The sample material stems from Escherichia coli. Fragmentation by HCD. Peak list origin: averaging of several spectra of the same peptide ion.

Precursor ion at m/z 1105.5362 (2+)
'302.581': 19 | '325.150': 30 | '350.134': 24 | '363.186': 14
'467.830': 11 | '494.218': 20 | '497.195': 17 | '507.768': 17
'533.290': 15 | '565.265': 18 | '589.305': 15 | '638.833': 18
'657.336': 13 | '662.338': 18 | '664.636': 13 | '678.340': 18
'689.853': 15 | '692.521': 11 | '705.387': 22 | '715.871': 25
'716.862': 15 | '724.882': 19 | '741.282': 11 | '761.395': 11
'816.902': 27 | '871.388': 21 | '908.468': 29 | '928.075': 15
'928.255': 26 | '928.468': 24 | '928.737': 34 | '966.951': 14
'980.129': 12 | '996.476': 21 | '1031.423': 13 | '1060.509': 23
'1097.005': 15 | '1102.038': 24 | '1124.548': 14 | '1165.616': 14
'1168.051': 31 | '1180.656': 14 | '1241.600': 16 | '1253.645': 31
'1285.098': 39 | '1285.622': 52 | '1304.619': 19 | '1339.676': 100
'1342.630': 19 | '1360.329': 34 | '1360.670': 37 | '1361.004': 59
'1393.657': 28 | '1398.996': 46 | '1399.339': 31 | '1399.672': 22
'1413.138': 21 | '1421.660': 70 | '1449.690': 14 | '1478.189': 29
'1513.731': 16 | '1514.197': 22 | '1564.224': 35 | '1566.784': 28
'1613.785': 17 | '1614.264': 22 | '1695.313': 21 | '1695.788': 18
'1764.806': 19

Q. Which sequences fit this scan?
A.
#1 FSDFFNISSSAVFVEGITDK (firm, 99%)

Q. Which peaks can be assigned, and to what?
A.
* 350.134 = b3
* 363.186 = y3
* 497.195 = b4
* 533.290 = y5
* 662.338 = y6
* 741.282 = b6-NH3
* 761.395 = y7
* 871.388 = b7
* 908.468 = y8
* 1097.005 = p-NH3++
* 1165.616 = y11
* 1285.622 = b12-NH3
* 1339.676 = y13
* 1421.660 = a13
* 1449.690 = b13
* 1566.784 = y15